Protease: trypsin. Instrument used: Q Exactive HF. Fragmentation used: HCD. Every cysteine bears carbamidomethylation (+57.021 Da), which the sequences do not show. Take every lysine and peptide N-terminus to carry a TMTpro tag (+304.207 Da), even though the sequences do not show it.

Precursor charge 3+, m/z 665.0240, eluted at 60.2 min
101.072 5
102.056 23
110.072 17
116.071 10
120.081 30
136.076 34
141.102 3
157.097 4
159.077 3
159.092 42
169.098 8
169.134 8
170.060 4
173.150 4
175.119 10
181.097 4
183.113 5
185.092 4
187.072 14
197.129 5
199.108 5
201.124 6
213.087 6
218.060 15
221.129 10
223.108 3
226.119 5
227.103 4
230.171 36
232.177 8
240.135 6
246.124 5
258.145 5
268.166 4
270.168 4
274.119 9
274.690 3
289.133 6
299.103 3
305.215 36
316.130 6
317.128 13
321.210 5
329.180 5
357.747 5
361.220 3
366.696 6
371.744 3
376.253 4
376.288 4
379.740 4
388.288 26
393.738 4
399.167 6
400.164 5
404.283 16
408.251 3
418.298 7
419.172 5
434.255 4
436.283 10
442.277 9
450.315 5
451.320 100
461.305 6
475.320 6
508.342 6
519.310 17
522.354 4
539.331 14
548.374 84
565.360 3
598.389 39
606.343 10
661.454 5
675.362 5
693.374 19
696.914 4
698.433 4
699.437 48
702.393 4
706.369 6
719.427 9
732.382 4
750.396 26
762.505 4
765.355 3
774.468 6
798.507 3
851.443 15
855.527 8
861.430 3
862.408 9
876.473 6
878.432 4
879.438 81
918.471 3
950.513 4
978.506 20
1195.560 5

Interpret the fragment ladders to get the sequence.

The precursor m/z of 665.0240 at charge 3+ translates to a neutral mass of 1992.050 Da.

Series: y; read from: C-terminus; start: water plus a proton (19.018):
y1 451.320: +432.302 = K(+304.21)
y2 598.389: +147.069 = F
y3 699.437: +101.048 = T
y4 798.507: +99.070 = V
y5 855.527: +57.020 = G
Remainder from the last y ion to MH+: 1137.53 = an open gap

b ions in order from the N-terminus, measured from a proton (1.007):
b1 404.283: +403.276 = V with the terminal +304.21
b2 519.310: +115.027 = D
b3 606.343: +87.033 = S
b4 693.374: +87.031 = S
b5 750.396: +57.022 = G
b6 879.438: +129.042 = E
b7 978.506: +99.068 = V
b9 1195.560: +217.054 = a gap that could be C(+57.02) + G

Joining the ladders at b 978.506 and y 855.527: 160.03 = C(+57.02)

Sequence matched: VDSSGEVCGVTFK (theoretical mass 1992.048 Da).

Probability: 99%
Annotated peaks:
immonium E: 102.056
immonium F: 120.081
GVT-H2O internal: 240.135
GVT internal: 258.145
cleaved tag: 305.215
VCG internal: 317.128
a1: 376.288
b1: 404.283
y1: 451.320
b2: 519.310
y2: 598.389
b3: 606.343
b4-H2O: 675.362
b4: 693.374
y3: 699.437
b5-H2O: 732.382
b5: 750.396
y4: 798.507
a6: 851.443
y5: 855.527
b6-H2O: 861.430
b6: 879.438
a7: 950.513
b7: 978.506
b9: 1195.560